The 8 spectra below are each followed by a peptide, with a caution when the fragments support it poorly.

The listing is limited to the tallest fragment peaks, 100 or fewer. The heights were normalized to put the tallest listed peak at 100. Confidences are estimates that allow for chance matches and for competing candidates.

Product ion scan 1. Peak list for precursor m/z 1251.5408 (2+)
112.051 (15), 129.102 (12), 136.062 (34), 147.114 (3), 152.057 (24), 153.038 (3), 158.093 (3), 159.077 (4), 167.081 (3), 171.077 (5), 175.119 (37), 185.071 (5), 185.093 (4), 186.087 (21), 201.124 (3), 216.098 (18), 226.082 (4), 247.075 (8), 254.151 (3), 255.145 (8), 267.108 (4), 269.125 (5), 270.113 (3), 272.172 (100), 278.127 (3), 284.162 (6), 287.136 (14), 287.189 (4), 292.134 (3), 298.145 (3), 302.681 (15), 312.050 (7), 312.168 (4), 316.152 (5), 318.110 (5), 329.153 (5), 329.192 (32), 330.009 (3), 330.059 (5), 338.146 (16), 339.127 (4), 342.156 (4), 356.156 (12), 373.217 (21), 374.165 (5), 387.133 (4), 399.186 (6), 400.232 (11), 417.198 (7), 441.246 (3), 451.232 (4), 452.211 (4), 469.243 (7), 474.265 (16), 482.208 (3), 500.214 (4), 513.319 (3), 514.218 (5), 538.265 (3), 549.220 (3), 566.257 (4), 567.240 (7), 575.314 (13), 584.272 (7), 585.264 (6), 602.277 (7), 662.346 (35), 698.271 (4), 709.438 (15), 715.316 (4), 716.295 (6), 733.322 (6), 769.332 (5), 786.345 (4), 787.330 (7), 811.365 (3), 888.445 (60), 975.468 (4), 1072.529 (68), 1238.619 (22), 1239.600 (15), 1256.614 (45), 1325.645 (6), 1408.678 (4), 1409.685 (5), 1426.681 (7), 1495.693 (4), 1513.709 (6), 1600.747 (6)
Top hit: ANTSLDMASSTS[+79.9663]PSPSPESTTTPR
Match probability: 0.95
PTMs: phosphorylation on S12; Chemical formula: C97H161N28O45PS; Intensity explained: 65%; Bond coverage: 15 of 23; Order taken from the database: A1-N2, L5-D6, A8-S12, P13-S14, P17-E18
Annotation: {"158.093": "a2", "159.077": "AS internal", "167.081": "PS-H2O internal", "175.119": "y1", "185.093": "PS internal", "186.087": "b2", "201.124": "SL internal", "216.098": "NT internal", "247.075": "DM internal", "255.145": "y2-NH3", "269.125": "b3-H2O", "270.113": "b3-NH3", "272.172": "y2", "287.136": "b3", "298.145": "SLD-H2O internal", "316.152": "SLD internal", "318.110": "DMA internal", "356.156": "b4-H2O", "373.217": "y3", "374.165": "b4", "417.198": "TSLD internal", "469.243": "b5-H2O", "474.265": "y4", "575.314": "y5", "584.272": "b6-H2O", "602.277": "b6", "662.346": "y6", "715.316": "b7-H2O", "716.295": "b7-NH3", "733.322": "b7", "786.345": "b8-H2O", "787.330": "b8-NH3", "888.445": "y8", "975.468": "y9", "1072.529": "y10", "1238.619": "y12-H2O", "1239.600": "y12-NH3", "1256.614": "y12", "1325.645": "y13-H3PO4", "1426.681": "y14-H3PO4", "1513.709": "y15-H3PO4", "1600.747": "y16-H3PO4"}

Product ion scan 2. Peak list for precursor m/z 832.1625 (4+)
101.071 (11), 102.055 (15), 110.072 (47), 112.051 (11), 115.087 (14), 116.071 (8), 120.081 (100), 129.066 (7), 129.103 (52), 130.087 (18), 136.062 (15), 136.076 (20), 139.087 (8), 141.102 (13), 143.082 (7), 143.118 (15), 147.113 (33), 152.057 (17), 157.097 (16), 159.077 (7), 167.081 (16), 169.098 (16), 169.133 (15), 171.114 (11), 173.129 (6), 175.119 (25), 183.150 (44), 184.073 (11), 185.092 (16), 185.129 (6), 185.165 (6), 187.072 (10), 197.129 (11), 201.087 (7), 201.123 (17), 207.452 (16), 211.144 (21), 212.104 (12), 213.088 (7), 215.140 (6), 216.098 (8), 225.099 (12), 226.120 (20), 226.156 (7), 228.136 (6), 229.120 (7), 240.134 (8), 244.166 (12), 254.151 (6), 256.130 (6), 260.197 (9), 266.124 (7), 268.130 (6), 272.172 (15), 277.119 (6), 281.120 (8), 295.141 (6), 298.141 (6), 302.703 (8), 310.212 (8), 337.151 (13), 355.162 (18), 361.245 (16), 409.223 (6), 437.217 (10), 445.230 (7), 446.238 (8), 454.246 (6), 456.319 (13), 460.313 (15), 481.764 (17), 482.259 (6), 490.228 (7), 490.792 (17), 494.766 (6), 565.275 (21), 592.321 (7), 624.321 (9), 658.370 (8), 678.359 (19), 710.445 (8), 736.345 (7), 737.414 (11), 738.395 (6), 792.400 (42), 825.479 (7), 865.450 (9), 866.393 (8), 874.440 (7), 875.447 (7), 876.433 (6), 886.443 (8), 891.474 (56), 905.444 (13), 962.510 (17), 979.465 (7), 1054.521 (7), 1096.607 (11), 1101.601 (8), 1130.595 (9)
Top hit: no confident match

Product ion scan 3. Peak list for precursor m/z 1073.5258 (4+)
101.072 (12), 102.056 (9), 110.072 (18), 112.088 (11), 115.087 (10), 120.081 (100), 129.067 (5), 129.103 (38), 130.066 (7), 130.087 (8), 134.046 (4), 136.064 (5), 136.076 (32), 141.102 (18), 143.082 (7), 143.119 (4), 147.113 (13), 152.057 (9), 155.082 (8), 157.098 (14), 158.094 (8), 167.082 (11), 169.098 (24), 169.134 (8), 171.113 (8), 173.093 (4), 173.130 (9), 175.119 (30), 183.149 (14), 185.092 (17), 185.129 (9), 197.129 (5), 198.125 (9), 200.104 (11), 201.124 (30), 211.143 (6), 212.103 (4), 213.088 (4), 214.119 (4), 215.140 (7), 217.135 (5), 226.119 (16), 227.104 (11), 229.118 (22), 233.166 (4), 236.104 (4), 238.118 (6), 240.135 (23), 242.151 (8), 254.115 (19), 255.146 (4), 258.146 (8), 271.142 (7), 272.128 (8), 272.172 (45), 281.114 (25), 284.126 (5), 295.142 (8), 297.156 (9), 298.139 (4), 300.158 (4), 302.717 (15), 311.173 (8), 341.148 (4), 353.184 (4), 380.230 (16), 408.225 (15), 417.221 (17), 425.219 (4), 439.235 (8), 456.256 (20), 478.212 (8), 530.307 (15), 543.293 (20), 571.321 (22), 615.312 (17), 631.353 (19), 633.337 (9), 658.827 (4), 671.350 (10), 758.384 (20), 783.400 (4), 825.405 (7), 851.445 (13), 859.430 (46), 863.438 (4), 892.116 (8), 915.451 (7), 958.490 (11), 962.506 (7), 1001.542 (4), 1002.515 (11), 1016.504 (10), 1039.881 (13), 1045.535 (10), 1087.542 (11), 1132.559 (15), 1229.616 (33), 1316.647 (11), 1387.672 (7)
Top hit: not identified

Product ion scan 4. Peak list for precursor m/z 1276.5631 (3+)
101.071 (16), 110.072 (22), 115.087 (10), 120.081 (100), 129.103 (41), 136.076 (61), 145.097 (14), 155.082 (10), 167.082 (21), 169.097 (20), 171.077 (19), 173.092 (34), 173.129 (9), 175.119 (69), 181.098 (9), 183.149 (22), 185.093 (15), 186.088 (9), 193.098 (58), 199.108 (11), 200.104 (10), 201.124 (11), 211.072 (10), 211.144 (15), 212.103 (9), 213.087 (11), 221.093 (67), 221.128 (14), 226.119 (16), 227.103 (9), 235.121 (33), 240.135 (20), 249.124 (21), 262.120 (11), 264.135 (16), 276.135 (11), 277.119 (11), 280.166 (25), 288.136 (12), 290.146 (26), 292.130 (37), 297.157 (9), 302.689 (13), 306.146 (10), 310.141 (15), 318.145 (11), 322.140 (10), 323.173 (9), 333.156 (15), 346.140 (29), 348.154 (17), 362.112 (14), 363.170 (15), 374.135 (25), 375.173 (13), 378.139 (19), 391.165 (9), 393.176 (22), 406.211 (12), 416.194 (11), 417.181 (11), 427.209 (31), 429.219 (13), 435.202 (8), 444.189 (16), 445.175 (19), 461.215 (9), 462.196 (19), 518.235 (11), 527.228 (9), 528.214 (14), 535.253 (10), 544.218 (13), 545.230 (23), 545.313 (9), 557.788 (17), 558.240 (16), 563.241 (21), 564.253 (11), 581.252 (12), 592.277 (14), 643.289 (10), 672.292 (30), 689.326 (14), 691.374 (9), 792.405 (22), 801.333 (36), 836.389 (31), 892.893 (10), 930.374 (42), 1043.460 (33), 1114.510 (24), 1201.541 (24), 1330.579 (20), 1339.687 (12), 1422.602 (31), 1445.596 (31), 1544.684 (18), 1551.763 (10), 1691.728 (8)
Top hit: no peptide assigned

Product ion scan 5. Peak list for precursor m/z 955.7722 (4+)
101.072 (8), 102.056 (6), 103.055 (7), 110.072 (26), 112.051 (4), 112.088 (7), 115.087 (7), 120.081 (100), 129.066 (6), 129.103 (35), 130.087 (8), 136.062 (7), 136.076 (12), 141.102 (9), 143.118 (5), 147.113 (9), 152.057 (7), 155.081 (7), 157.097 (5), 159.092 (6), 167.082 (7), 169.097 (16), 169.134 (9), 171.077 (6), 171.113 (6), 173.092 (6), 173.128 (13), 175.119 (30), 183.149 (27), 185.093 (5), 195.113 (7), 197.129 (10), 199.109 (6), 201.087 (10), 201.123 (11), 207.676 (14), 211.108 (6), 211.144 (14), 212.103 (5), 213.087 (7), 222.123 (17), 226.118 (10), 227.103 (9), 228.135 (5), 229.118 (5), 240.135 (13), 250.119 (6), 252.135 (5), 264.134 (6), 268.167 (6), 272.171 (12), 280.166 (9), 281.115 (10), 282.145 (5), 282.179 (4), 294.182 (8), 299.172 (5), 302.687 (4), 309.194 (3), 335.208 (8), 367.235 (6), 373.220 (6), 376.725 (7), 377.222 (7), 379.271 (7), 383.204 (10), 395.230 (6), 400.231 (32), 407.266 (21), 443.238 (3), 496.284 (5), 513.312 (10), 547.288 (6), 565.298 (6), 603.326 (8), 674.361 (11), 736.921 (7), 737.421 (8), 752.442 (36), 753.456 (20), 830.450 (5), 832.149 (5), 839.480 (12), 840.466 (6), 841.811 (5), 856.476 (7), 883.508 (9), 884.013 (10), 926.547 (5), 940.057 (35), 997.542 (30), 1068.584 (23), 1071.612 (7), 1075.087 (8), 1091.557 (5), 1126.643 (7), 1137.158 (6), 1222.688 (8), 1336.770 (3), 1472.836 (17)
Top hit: unidentified

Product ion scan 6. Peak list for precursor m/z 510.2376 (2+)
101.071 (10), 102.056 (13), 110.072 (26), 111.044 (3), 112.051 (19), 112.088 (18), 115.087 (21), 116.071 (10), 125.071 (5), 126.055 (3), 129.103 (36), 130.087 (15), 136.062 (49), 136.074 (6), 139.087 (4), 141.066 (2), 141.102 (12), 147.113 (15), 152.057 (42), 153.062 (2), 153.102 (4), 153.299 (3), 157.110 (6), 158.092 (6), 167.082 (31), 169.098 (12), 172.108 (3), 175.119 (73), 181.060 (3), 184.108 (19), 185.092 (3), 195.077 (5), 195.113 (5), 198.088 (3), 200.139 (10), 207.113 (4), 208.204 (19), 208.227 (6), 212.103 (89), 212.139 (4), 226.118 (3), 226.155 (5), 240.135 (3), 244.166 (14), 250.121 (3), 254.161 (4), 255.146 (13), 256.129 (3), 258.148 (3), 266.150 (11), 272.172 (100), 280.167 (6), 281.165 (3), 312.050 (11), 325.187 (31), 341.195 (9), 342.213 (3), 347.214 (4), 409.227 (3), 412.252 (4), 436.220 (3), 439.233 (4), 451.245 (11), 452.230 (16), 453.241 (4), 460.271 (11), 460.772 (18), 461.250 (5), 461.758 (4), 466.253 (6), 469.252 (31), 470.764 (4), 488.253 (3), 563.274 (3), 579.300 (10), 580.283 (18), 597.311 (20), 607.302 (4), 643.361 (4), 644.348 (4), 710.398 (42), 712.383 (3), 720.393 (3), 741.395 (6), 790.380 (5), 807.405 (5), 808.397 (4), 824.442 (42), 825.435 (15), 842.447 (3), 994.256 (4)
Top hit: PPRTES[+79.9663]PR
Match probability: 0.95
Other candidates: PPRT[+79.9663]ESPR - 0.05
PTMs: phosphorylation on S6; Chemical formula: C39H67N14O16P; Intensity explained: 27%; Bond coverage: 3 of 7; Order taken from the database: R3-S6
Annotation under the best match: {"102.056": "imm E", "112.088": "imm R-NH3", "157.110": "y1-H2O", "158.092": "y1-NH3", "175.119": "y1", "195.113": "b2", "254.161": "y2-H2O", "255.146": "y2-NH3", "272.172": "y2", "341.195": "y3-H3PO4", "461.250": "precursor-H3PO4^2", "461.758": "precursor-H3PO4^2 M+1", "563.274": "b5-H2O", "824.442": "y7-H3PO4", "825.435": "y7-H3PO4 M+1"}

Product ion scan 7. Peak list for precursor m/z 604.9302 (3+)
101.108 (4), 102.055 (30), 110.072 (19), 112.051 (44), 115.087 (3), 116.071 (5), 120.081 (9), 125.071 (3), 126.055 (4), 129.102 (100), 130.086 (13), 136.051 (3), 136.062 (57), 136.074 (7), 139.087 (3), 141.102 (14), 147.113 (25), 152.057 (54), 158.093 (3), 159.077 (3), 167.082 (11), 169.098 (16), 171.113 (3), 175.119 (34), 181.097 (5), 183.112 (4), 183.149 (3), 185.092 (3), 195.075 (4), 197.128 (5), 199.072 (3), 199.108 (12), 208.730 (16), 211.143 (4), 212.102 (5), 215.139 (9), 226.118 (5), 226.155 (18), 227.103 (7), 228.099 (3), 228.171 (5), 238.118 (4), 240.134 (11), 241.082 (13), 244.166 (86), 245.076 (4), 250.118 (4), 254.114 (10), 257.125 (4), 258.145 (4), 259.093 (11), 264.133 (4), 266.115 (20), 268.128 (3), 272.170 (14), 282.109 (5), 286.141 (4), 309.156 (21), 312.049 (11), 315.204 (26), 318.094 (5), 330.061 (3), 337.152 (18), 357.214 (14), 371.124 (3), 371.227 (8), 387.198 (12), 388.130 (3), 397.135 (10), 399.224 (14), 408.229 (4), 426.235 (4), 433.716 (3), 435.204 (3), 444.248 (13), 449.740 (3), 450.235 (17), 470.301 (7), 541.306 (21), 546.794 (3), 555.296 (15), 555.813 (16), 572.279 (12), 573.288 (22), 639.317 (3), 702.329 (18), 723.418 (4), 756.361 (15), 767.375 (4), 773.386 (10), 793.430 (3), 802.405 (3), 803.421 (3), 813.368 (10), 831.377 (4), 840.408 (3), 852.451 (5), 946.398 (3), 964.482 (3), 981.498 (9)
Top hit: VKEITS[+79.9663]EDEEEEAPK
Match probability: 0.55
Other candidates: VKEIT[+79.9663]SEDEEEEAPK - 0.40
Annotation under the best match: {"101.108": "imm K", "102.055": "imm E", "129.102": "y1-H2O", "130.086": "y1-NH3", "147.113": "y1", "211.143": "b2-NH3", "226.155": "y2-H2O", "228.171": "b2", "244.166": "y2", "315.204": "y3", "357.214": "b3", "371.227": "KEI internal", "388.130": "EEE internal", "426.235": "y4-H2O", "444.248": "y4", "470.301": "b4", "572.279": "precursor-H3PO4^3", "573.288": "y5", "702.329": "y6", "813.368": "y7-H2O", "831.377": "y7", "946.398": "y8"}

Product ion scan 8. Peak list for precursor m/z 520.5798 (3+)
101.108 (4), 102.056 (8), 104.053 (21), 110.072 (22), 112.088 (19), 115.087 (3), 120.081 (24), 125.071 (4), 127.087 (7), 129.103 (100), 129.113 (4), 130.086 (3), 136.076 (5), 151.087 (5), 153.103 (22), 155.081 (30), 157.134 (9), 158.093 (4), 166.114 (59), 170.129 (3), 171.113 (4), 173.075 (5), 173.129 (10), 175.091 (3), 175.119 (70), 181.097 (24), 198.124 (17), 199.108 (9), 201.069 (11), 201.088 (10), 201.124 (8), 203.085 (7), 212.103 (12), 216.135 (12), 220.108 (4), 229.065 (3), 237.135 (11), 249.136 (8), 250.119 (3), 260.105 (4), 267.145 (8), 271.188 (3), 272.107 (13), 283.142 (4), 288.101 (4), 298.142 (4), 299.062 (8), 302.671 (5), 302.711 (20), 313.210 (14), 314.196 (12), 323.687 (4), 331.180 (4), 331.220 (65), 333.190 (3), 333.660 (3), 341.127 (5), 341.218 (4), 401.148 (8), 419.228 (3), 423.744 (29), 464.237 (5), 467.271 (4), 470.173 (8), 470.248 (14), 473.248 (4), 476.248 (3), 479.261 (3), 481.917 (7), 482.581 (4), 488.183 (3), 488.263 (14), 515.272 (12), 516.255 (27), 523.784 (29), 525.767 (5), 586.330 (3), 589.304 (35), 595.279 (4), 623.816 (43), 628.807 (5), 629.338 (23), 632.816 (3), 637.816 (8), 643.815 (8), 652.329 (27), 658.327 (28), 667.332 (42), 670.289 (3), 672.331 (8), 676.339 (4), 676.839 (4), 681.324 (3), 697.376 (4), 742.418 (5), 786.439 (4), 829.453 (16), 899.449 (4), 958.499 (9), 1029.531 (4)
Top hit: KSS[+79.9663]MAESLLSDRR
Match probability: 0.95
PTMs: phosphorylation on S3; Chemical formula: C59H107N20O25PS; Intensity explained: 53%; Bond coverage: 10 of 12; Order taken from the database: K1-S2, S10-D11
Annotation: {"101.108": "a1", "102.056": "imm E", "104.053": "imm M", "112.088": "imm R-NH3", "129.113": "imm R", "158.093": "y1-NH3", "166.114": "y2^2", "173.129": "SL-CO internal", "175.091": "MA-CO internal", "175.119": "y1", "198.124": "b2-H2O", "199.108": "b2-NH3", "201.088": "AE internal", "201.124": "SL internal", "203.085": "MA internal", "216.135": "b2", "267.145": "y4^2", "313.210": "y2-H2O", "314.196": "y2-NH3", "323.687": "y5^2", "331.220": "y2", "401.148": "b7^2", "423.744": "y7^2", "479.261": "y8-H2O^2", "488.263": "y8^2", "515.272": "y4-H2O", "516.255": "y4-NH3", "523.784": "y9^2", "589.304": "y10^2", "623.816": "y11-H3PO4^2", "629.338": "y5-NH3", "667.332": "y12-H3PO4^2", "742.418": "y6-NH3", "829.453": "y7-NH3", "958.499": "y8-NH3", "1029.531": "y9-NH3"}

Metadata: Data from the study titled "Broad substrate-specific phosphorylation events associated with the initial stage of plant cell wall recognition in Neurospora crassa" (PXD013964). The material is from Neurospora crassa. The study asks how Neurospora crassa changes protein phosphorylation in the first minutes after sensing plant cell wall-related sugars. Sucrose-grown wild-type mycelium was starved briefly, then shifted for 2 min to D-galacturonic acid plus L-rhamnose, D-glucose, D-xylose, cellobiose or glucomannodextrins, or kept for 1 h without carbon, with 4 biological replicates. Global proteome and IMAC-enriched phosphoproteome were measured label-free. The mass spectrometer used for acquisition was Q Exactive.